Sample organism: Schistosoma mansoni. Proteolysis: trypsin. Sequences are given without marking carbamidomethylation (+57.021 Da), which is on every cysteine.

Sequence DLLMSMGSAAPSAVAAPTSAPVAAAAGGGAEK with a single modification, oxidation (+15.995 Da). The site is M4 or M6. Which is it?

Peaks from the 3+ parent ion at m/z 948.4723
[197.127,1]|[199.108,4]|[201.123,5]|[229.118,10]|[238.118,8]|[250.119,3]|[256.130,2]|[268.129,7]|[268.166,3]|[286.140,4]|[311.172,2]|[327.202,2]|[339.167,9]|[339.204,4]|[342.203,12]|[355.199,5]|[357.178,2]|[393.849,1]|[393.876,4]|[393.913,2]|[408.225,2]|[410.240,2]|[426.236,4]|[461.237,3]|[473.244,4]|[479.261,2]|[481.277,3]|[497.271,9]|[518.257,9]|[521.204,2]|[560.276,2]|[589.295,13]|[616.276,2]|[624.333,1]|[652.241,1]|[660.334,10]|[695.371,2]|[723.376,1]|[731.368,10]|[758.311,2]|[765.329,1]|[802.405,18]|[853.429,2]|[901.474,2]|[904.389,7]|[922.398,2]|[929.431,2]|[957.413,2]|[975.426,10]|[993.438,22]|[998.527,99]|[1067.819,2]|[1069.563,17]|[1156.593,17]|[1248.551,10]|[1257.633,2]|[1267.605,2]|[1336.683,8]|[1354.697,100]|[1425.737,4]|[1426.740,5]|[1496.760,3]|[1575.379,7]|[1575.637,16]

The peptide is DLLMSM(+15.99)GSAAPSAVAAPTSAPVAAAAGGGAEK, with the modification on M6. The observation of b4 at 473.244 and b5 at 560.276 is consistent with M6 and inconsistent with M4.

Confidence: almost certain, 99%
Labelled peaks: 197.127 (int PV), 199.108 (int PT), 201.123 (a2), 229.118 (b2), 238.118 (int APS-18), 256.130 (int APS), 268.129 (int PTS-18), 268.166 (int APV), 286.140 (int PTS), 339.204 (int VAAP), 342.203 (b3), 355.199 (int PSAV), 357.178 (int APTS), 410.240 (int PVAAA), 426.236 (int PSAVA), 461.237 (y5), 473.244 (b4), 481.277 (int PVAAAA), 497.271 (int PSAVAA), 518.257 (y6), 560.276 (b5), 589.295 (y7), 660.334 (y8), 731.368 (y9), 802.405 (y10), 901.474 (y11), 904.389 (b9-18), 922.398 (b9), 975.426 (b10-18), 993.438 (b10), 998.527 (y12), 1069.563 (y13), 1156.593 (y14), 1248.551 (b13), 1257.633 (y15), 1336.683 (y16-18), 1354.697 (y16), 1425.737 (y17), 1426.740 (y17 isotope), 1496.760 (y18)